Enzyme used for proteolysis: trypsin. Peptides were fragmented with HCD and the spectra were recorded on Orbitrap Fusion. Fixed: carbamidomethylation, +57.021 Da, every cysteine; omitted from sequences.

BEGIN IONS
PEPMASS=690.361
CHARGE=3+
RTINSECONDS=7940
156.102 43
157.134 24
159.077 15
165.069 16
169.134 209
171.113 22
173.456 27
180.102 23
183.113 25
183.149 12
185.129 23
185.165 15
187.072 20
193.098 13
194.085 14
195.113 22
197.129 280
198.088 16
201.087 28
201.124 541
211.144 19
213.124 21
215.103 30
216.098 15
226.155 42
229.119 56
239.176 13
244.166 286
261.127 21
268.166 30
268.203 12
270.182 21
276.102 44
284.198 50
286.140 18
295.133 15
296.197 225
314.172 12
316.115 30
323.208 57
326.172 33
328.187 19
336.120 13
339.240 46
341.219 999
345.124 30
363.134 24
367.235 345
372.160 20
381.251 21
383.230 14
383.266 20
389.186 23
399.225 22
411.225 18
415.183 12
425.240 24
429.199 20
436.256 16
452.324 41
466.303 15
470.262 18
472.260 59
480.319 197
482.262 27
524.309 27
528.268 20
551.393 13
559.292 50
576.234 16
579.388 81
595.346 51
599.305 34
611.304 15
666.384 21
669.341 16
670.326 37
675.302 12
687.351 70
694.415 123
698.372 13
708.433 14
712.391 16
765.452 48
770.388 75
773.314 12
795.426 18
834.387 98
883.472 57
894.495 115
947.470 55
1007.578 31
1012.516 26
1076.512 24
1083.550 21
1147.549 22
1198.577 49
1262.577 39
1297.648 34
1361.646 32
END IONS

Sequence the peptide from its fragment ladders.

The precursor ion (m/z 690.361, charge 3+) has a neutral mass of 2068.061 Da.

Series: y; read from: C-terminus; start: water plus a proton (19.018):
y2 244.166: +225.148 = a gap that fits K + P (order open)
y3 341.219: +97.053 = P
y4 472.260: +131.041 = M
y5 559.292: +87.032 = S
y6 687.351: +128.059 = Q
y7 834.387: +147.036 = M(+15.99)
y8 947.470: +113.083 = L/I
y9 1076.512: +129.042 = E
y10 1147.549: +71.037 = A
y11 1262.577: +115.028 = D
y12 1361.646: +99.069 = V
Between the last y ion and the whole peptide (MH+): 707.42 = an open gap

Starting from a proton (1.007), the b series reads from the N-terminus:
b2 229.119: +228.112 = a gap that fits D + L/I, or E + V, or M + P (order open)
b3 326.172: +97.053 = P
b4 425.240: +99.068 = V
b5 524.309: +99.069 = V
b6 595.346: +71.037 = A
b7 708.433: +113.087 = L/I

These steps get as far as {228.112}PVVALVDAELM(ox)QSMP{225.148}, leaving the gaps open. L is written for L/I.

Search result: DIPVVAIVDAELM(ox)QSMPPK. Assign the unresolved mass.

DI weighs 228.111, for the gap of 228.112.
PK weighs 225.148, for the gap of 225.148.
The peptide's calculated mass is 2068.058 Da.

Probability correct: 0.99
Labelled peaks: 157.13 [AI-CO internal]; 159.08 [DA-CO internal]; 169.13 [PV-CO internal]; 171.11 [y3++]; 183.15 [IP-CO internal]; 185.13 [AI internal]; 187.07 [DA internal]; 195.11 [PP internal]; 197.13 [PV internal]; 198.09 [QS-H2O internal]; 201.09 [AE internal]; 201.12 [a2]; 211.14 [IP internal]; 215.10 [VD internal]; 216.10 [QS internal]; 226.16 [y2-H2O]; 229.12 [b2]; 244.17 [y2]; 261.13 [LM(ox) internal]; 270.18 [VVA internal]; 276.10 [M(ox)Q internal]; 284.20 [VAI internal]; 286.14 [VDA internal]; 296.20 [PVV internal]; 314.17 [AEL internal]; 316.12 [DAE internal]; 323.21 [y3-H2O]; 326.17 [b3]; 328.19 [IVD internal]; 341.22 [y3]; 345.12 [M(ox)QS-H2O internal]; 363.13 [M(ox)QS internal]; 367.24 [PVVA internal]; 383.27 [VVAI internal]; 389.19 [LM(ox)Q internal]; 399.23 [AIVD internal]; 415.18 [VDAE internal]; 425.24 [b4]; 429.20 [DAEL internal]; 472.26 [y4]; 480.32 [PVVAI internal]; 524.31 [b5]; 559.29 [y5]; 579.39 [PVVAIV internal]; 595.35 [b6]; 669.34 [y6-H2O]; 670.33 [y6-NH3]; 687.35 [y6]; 708.43 [b7]; 770.39 [y7-CH4SO]; 834.39 [y7]; 883.47 [y8-CH4SO]; 947.47 [y8]; 1012.52 [y9-CH4SO]; 1076.51 [y9]; 1083.55 [y10-CH4SO]; 1147.55 [y10]; 1198.58 [y11-CH4SO]; 1262.58 [y11]; 1297.65 [y12-CH4SO]; 1361.65 [y12]